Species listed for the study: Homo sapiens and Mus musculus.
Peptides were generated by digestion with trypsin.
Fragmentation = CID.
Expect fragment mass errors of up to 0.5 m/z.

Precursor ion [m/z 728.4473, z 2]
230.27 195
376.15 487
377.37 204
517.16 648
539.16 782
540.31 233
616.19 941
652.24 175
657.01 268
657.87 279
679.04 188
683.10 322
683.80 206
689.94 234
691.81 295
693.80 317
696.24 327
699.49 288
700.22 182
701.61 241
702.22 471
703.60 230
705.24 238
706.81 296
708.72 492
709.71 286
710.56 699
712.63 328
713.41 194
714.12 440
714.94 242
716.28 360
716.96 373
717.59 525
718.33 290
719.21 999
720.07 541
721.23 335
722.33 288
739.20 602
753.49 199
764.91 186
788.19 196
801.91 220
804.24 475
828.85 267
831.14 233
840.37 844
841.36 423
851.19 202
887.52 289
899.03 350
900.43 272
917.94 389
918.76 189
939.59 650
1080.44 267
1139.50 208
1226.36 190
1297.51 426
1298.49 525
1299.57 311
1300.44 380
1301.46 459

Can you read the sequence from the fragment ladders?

The precursor has m/z 728.4473 and charge 2+, which gives a neutral mass of 1454.880 Da.

y series read C-terminus first; origin at water plus a proton (19.018):
y2 539.16: +520.14 = a gap that may be K(+229.16) + Y (this step gives no order)
y3 652.24: +113.08 = L/I
y4 739.20: +86.96 = S
y5 840.37: +101.17 = T
y6 939.59: +99.22 = V
y8 1139.50: +199.91 = a gap that may be A + E, or L/I + S, or T + V (this step gives no order)
Beyond the last y ion, up to the whole peptide (MH+): 316.39 = S with the terminal +229.16

From the N-terminus, the b series, with one proton (1.007) as its origin:
b 517.16: +516.15 = a gap that may be M + R, or T + W, after taking off the terminal +229.16 (this step gives no order)
b 616.19: +99.03 = V
b 804.24: +188.05 = a gap that may be G + M, or S + T (this step gives no order)
b 1080.44: +276.20 = a gap that may be E + F, or E + M(+15.99), or L/I + Y (this step gives no order)
Step from the final b ion to the whole peptide (MH+ - H2O): 357.44 = K(+229.16)

From b 1080.44, y 539.16 and the neutral mass: 162.71 = Y

Result: (+229.16)-S<199.91>VTSLYK(+229.16), incomplete where a mass is shown. L = Leu or Ile.

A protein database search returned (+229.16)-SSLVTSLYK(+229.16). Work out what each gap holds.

SL accounts for the 199.91 gap (calc. 200.116).
The whole peptide comes to 1454.875 Da, against 1454.880 measured.

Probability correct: 0.99
Annotated peaks:
  539.16 y(2)
  652.24 y(3)
  739.20 y(4)
  840.37 y(5)
  939.59 y(6)
  1139.50 y(8)
  517.16 b(3)
  616.19 b(4)
  804.24 b(6)
  1080.44 b(8)
  376.15 y(1) or a(2)
  719.21 parent-H2O++
  540.31 y(2) iso1
  841.36 y(5) iso1